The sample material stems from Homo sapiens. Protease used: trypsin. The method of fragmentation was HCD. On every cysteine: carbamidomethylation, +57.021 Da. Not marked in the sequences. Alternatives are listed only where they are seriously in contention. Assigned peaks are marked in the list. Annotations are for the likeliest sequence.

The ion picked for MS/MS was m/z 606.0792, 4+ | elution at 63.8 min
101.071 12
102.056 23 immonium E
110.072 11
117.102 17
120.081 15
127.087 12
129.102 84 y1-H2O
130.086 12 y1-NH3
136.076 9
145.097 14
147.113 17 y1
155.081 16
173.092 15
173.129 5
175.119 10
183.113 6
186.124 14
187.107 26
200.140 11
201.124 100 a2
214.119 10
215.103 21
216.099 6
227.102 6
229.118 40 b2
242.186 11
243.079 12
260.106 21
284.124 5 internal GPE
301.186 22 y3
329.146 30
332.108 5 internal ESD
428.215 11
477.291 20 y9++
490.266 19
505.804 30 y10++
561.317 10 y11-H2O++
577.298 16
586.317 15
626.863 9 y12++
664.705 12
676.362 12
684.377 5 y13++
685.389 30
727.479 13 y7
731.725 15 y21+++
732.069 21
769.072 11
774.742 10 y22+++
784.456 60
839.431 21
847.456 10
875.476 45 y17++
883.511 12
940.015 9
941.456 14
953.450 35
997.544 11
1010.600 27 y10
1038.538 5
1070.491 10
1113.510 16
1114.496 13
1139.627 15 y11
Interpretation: VESDLKGPEVDIEGPEGKLKGPK, 0.99
Formula: C106H177N27O37
Matched intensity: 43%
Species: Homo sapiens
Precursor neutral mass: 2420.288 Da